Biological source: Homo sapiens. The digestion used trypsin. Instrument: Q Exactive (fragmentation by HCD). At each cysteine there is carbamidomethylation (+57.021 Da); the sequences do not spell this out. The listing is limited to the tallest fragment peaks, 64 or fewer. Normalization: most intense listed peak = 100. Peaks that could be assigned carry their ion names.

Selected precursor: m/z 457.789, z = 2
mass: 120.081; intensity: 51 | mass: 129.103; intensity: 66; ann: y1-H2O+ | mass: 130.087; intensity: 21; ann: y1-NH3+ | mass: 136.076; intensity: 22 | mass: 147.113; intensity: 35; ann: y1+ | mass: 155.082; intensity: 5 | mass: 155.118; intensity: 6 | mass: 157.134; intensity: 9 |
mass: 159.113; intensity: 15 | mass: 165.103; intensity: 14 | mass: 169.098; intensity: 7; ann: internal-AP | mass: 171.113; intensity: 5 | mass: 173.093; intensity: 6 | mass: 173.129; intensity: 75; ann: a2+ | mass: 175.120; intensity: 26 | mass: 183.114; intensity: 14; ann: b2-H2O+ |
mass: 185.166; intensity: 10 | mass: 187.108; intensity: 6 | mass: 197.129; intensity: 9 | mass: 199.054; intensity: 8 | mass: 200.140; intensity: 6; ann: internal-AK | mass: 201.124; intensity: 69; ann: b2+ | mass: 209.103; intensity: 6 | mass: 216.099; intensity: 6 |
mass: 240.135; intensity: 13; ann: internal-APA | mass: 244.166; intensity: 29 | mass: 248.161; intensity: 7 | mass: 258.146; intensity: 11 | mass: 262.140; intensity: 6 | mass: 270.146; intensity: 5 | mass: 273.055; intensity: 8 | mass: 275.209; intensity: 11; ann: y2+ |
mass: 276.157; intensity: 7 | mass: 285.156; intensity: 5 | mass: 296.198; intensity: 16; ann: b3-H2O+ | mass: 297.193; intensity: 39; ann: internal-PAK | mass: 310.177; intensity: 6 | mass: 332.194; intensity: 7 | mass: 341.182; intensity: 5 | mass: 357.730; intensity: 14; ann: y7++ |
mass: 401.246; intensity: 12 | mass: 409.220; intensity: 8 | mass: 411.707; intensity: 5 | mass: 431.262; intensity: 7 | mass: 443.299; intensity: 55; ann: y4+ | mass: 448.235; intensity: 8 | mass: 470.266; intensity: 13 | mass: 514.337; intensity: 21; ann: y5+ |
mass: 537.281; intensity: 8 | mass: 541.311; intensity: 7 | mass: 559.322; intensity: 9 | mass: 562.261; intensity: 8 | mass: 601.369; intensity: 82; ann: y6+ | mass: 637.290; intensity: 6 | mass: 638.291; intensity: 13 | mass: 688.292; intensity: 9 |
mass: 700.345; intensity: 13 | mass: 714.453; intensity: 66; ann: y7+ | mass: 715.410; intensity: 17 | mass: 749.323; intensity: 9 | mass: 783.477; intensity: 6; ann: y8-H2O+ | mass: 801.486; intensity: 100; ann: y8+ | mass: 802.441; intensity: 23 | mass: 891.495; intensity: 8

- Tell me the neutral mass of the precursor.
  The neutral mass is 913.563 Da, from (m/z − 1.00728) × 2.

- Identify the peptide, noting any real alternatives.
  ISLSAPAKK - 0.99

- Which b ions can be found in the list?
  b2.